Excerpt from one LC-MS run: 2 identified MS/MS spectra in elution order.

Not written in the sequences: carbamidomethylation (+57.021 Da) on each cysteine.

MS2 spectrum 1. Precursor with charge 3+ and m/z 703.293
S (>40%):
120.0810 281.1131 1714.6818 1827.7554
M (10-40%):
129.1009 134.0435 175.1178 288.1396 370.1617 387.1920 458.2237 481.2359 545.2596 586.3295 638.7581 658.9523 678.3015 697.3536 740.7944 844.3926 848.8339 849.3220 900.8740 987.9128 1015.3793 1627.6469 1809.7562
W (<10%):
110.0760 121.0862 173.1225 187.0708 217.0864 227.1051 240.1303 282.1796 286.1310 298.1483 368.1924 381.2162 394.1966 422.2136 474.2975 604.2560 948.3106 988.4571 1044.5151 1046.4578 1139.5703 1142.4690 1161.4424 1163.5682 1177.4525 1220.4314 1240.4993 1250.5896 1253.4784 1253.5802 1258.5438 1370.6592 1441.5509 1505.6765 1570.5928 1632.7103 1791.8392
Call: KEEAKEESDDDM(ox)GFSLFD - 0.99
Mods: oxidation on M12
Monoisotopic mass: 2106.8576 Da
Bond coverage: 12 of 17
Stretches of unproven order: K1-E3, M12-G13
Explained peaks: Imm-F (120.0810), Imm-F 13C (121.0862), y1 (134.0435), b2-H2O (240.1303), y2 (281.1131), b3-NH3 (370.1617), b3 (387.1920), y3 (394.1966), b4 (458.2237), y4 (481.2359), b5 (586.3295), b11^2+ (638.7581), b6-H2O (697.3536), b13^2+ (740.7944), b7 (844.3926), b15-H2O^2+ (848.8339), b15-NH3^2+ (849.3220), b17^2+ (987.9128), b9 (1046.4578), y10 (1177.4525), b14 (1627.6469), b15 (1714.6818), b16-H2O (1809.7562), b16 (1827.7554)

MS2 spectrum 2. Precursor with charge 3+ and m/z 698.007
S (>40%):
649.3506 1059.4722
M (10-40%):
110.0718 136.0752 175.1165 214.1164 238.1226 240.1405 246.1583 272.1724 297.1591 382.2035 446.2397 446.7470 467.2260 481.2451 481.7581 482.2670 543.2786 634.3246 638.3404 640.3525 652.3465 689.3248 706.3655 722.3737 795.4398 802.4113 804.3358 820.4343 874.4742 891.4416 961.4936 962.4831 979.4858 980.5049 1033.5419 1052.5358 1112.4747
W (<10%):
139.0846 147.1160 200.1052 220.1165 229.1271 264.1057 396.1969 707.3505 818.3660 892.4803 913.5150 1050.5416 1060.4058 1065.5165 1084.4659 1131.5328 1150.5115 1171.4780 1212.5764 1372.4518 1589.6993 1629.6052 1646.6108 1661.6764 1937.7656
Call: QAAAAAPAPAAAAPASPGGGPS(ph)PR - 0.85
Mods: phosphorylation on S22
Monoisotopic mass: 2090.9899 Da
Bond coverage: 7 of 23
Stretches of unproven order: Q1-A2, A3-A8, P9-A10, P14-S16, P17-S22
Explained peaks: y1 (175.1165), b2 (200.1052), y2 (272.1724), b6-NH3 (467.2260), y11-H3PO4^2+ (481.2451), b8-H2O (634.3246), b8 (652.3465), y8-H3PO4 (706.3655), b10-H2O (802.4113), y8 (804.3358), b10 (820.4343), y11-H3PO4 (961.4936), b13 (1033.5419), y11 (1059.4722), y12-H2O (1112.4747)

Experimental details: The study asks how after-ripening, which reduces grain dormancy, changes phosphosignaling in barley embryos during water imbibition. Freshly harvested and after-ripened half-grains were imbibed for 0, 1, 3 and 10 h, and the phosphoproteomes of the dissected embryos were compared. Sample conditions: organism: Hordeum vulgare; strain: Golden Promise; material: embryo; extract: phosphopeptide enrichment (HAMMOC, titania). Proteins were digested with trypsin. Run on TripleTOF 5600.